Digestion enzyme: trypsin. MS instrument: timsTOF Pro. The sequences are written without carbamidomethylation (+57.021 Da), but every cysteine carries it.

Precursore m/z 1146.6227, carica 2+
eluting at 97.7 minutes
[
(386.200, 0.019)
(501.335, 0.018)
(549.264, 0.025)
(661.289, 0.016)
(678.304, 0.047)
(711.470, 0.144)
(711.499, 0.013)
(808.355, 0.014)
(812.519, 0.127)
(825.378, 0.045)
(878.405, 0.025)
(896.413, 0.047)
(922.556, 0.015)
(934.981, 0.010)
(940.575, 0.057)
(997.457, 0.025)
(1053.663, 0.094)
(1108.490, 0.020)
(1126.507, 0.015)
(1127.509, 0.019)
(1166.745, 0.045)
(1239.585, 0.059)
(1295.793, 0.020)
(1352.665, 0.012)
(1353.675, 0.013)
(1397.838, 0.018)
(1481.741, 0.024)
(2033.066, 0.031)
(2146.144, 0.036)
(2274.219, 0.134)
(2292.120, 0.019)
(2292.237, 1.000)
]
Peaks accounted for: 501.335 -> y4, 711.470 -> y6, 812.519 -> y7, 940.575 -> y8, 1053.663 -> y9, 1166.745 -> y10, 1295.793 -> y11, 386.200 -> b4, 549.264 -> b5, 678.304 -> b6, 825.378 -> b7, 896.413 -> b8, 997.457 -> b9, 1126.507 -> b10, 1239.585 -> b11, 1352.665 -> b12, 2033.066 -> b18, 2146.144 -> b19, 922.556 -> y8-H2O, 661.289 -> b6-NH3, 808.355 -> b7-NH3, 878.405 -> b8-H2O, 1108.490 -> b10-H2O, 2292.237 -> precursor, 1127.509 -> b10 13C, 1353.675 -> b12 13C
Best hit: GSLQYEFATEILQTPIQLIK - 0.99
Modified residues: none
Precursor mass error: -4.6 ppm
Share of listed intensity explained: 90%
Bonds covered: 14 of 19
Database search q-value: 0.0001
Residues the ladder does not order: G1-Q4, P15-I16, Q17-L18